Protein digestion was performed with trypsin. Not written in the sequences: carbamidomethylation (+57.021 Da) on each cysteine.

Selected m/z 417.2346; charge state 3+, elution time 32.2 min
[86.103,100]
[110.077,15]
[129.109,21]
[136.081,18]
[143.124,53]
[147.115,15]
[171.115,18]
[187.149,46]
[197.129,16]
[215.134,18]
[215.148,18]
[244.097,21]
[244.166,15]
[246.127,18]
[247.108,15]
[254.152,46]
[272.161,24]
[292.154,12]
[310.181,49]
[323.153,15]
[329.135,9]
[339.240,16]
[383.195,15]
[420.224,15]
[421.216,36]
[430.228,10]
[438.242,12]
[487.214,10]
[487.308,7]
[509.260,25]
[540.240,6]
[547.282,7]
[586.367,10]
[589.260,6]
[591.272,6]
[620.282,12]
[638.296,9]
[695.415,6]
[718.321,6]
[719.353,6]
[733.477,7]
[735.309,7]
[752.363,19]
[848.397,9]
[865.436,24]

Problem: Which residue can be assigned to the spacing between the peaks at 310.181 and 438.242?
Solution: Between the peaks lies a gap of 128.061, matching glutamine (Q), for which the residue mass is 128.059.

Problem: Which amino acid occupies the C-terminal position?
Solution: Lysine (K).

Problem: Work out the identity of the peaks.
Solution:
| m/z | ion |
|---|---|
| 147.115 | y1 +K |
| 310.181 | y2 +Y |
| 438.242 | y3 +Q |
| 509.260 | y4 +A |
| 638.296 | y5 +E |
| 752.363 | y6 +N |
| 865.436 | y7 +I |
| 171.115 | b2 +GL |
| 272.161 | b3 +T |
| 420.224 | y3-H2O |
| 421.216 | y3-NH3 |
| 620.282 | y5-H2O |
| 735.309 | y6-NH3 |
| 848.397 | y7-NH3 |
| 254.152 | b3-H2O |
| 143.124 | a2 |
| 244.166 | a3 |

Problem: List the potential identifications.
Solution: GLTLINEAQYK
Match confidence: high

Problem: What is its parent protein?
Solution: Sialidase (HG562_04130, A0AAE7PAZ7, Helicobacter pylori), residues 310 to 320 (not unique: other genes encoding it, 35).

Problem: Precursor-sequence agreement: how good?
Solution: Referenced to the computed m/z of 417.2311, the error is +8.4 ppm.

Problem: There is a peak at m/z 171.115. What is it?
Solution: The peak at m/z 171.115 belongs to b2, i.e. the first 2 residues (GL), charge 1+.